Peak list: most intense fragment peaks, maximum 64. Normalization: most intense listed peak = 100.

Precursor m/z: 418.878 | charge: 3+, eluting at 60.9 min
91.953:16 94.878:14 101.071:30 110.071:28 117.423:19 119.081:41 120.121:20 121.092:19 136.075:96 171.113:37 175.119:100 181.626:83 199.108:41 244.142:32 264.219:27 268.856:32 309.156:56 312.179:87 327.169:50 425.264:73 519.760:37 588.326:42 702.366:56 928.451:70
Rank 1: PTQPENYLHR
ID confidence: near certain
Also possible: nothing close
Monoisotopic mass: 1253.6153 Da
Cleavages seen: 7 of 9
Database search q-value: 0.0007
Cleavage: one end was not made by the enzyme
Order taken from the database: P1-T2, P4-E5
Marked peaks: imm Q at 101.071; imm H at 110.071; imm Y at 136.075; a2 at 171.113; y1 at 175.119; b2 at 199.108; b3-H2O at 309.156; y2 at 312.179; b3 at 327.169; y3 at 425.264; y8-H2O 2+ at 519.760; y4 at 588.326; y5 at 702.366

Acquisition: The sample under study is from Arabidopsis thaliana. The digesting enzyme was trypsin. How were the spectra acquired? On Orbitrap Fusion, using HCD.